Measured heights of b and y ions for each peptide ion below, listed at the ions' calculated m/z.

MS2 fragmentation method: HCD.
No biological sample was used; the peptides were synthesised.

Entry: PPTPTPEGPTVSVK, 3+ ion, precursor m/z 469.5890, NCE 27
147.113=14.6 y1
195.113=2.1 b2
246.181=6.2 y2
296.160=14.6 b3
315.695=85.4 y6^2
333.213=27.1 y3
344.205=20.8 y7^2
393.213=22.9 b4
432.282=22.9 y4
457.253=22.9 y9^2
494.261=16.7 b5
507.777=4.2 y10^2
533.329=43.8 y5
630.382=54.2 y6
687.404=100.0 y7
720.356=4.2 b7
777.378=4.2 b8
816.446=29.2 y8
913.499=6.2 y9

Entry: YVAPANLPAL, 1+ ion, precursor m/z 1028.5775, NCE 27
263.139=4.0 b2
300.192=27.0 y3
334.176=4.0 b3
413.276=10.0 y4
431.229=2.0 b4
502.266=3.0 b5
527.319=2.0 y5
616.309=16.0 b6
695.409=64.0 y7
729.393=100.0 b7
766.446=21.0 y8
826.446=3.0 b8

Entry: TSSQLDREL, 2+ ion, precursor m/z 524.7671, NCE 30
132.102=24.0 y1
189.087=54.0 b2
387.211=5.0 y6^2
404.178=5.0 b4
417.246=21.0 y3
430.727=7.0 y7^2
459.220=5.0 b8^2
532.273=52.0 y4
645.357=88.0 y5
773.415=36.0 y6
860.447=100.0 y7
917.432=9.0 b8
947.479=17.0 y8

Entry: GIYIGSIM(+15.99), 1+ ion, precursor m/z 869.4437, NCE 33
166.053=99.0 y1
171.113=10.0 b2
279.137=59.0 y2
334.176=100.0 b3
366.169=13.0 y3
423.191=21.0 y4
447.260=8.0 b4
504.282=4.0 b5
536.275=19.0 y5
591.314=9.0 b6
699.338=7.0 y6

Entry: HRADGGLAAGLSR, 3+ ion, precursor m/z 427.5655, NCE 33
175.119=20.0 y1
240.619=8.0 b4^2
252.150=4.0 y5^2
262.151=12.0 y2
269.130=3.0 b5^2
294.167=3.0 b2
297.641=30.0 b6^2
354.183=33.0 b7^2
375.235=12.0 y3
389.701=23.0 b8^2
425.220=2.0 b9^2
432.257=100.0 y4
480.231=11.0 b4
503.294=97.0 y5
537.253=3.0 b5
572.315=3.0 y12^2
574.331=65.0 y6
594.274=96.0 b6
687.415=2.0 y7
707.358=50.0 b7
778.395=15.0 b8
801.458=2.0 y9
906.454=3.0 b10

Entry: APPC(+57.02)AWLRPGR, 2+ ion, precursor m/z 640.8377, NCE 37
169.097=34.0 b2
175.119=56.0 y1
266.150=2.0 b3
329.193=27.0 y3
426.181=4.0 b4
428.251=3.0 y7^2
485.294=3.0 y4
497.218=4.0 b5
508.266=4.0 y8^2
556.793=53.0 y9^2
598.378=4.0 y5
605.319=100.0 y10^2
855.495=7.0 y7
952.482=5.0 b8
1015.525=8.0 y8
1106.556=3.0 b10
1112.578=38.0 y9

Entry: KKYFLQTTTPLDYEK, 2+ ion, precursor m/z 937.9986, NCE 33
147.113=33.0 y1
257.197=32.0 b2
276.155=22.0 y2
420.261=21.0 b3
439.219=45.0 y3
554.246=31.0 y4
567.329=13.0 b4
667.330=4.0 y5
680.413=25.0 b5
718.893=11.0 b12^2
764.383=100.0 y6
808.472=8.0 b6
865.430=20.0 y7
873.951=5.0 y14^2
909.519=9.0 b7
966.478=15.0 y8
1067.526=35.0 y9
1111.615=16.0 b9
1195.584=14.0 y10
1308.668=17.0 y11
1436.778=8.0 b12
1455.737=13.0 y12
1618.800=8.0 y13

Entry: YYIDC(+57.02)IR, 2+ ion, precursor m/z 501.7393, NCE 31
175.119=5.0 y1
288.203=1.0 y2
327.134=12.0 b2
448.234=21.0 y3
563.261=37.0 y4
676.345=100.0 y5
839.408=31.0 y6

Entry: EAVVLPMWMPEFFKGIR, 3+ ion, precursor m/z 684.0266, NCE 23
201.087=8.0 b2
300.155=9.0 b3
399.224=7.0 b4
497.279=2.0 y8^2
512.308=6.0 b5
562.800=2.0 y9^2
655.839=4.0 y10^2
721.360=2.0 y11^2
769.886=100.0 y12^2
826.428=25.0 y13^2
875.962=16.0 y14^2
925.496=6.0 y15^2
926.480=4.0 b8
993.552=5.0 y8
1124.592=1.0 y9

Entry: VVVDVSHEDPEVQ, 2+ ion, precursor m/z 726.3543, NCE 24
147.076=100.0 y1
199.144=26.0 b2
246.145=48.0 y2
298.213=5.0 b3
413.239=6.0 b4
472.240=27.0 y4
490.738=2.0 b9^2
512.308=3.0 b5
539.264=4.0 b10^2
603.786=23.0 b11^2
627.286=2.0 y11^2
653.320=5.0 b12^2
736.399=2.0 b7
853.369=1.0 y7
865.441=7.0 b8
940.401=5.0 y8
980.468=47.0 b9
1039.469=2.0 y9
1077.521=2.0 b10
1154.496=9.0 y10
1206.564=78.0 b11
1253.564=17.0 y11
1305.632=78.0 b12

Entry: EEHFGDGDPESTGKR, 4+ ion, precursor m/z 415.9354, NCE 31
175.119=11.0 y1
231.145=2.0 y4^2
258.808=34.0 y7^3
274.661=5.0 y5^2
303.214=2.0 y2
339.182=7.0 y6^2
360.235=10.0 y3
387.709=100.0 y7^2
396.151=4.0 b3
445.222=3.0 y8^2
461.283=9.0 y4
473.733=3.0 y9^2
548.315=46.0 y5
677.358=24.0 y6
774.410=4.0 y7
887.317=2.0 b8

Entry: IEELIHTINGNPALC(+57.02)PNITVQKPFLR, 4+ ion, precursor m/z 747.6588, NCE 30
175.119=8.0 y1
243.134=33.0 b2
288.203=1.0 y2
372.177=12.0 b3
438.263=1.0 y11^3
491.606=1.0 y12^3
494.801=8.0 y8^2
532.324=42.0 y4
551.343=1.0 y9^2
560.803=3.0 b10^2
585.331=42.0 y15^3
598.345=1.0 b5
608.364=5.0 y10^2
617.825=9.0 b11^2
656.890=100.0 y11^2
660.419=16.0 y5
666.351=3.0 b12^2
701.870=3.0 b13^2
735.404=9.0 b6
736.906=55.0 y12^2
788.478=27.0 y6
793.448=42.0 y13^2
797.430=1.0 y21^3
819.437=4.0 b22^3
828.966=19.0 y14^2
836.451=14.0 b7
877.493=66.0 y15^2
887.546=20.0 y7
915.834=3.0 y24^3
934.514=1.0 y16^2
949.535=8.0 b8
963.025=1.0 y17^2
988.594=36.0 y8
1063.578=6.0 b9
1101.678=7.0 y9
1120.600=13.0 b10
1127.112=1.0 y20^2
1215.721=5.0 y10
1234.643=29.0 b11
1312.774=43.0 y11
1402.733=3.0 b13
1472.804=6.0 y12

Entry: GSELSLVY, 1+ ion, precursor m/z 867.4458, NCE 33
145.061=24.5 b2
182.081=11.3 y1
274.103=100.0 b3
281.150=43.4 y2
387.187=64.2 b4
474.219=83.0 b5
587.304=56.6 b6
686.372=18.9 b7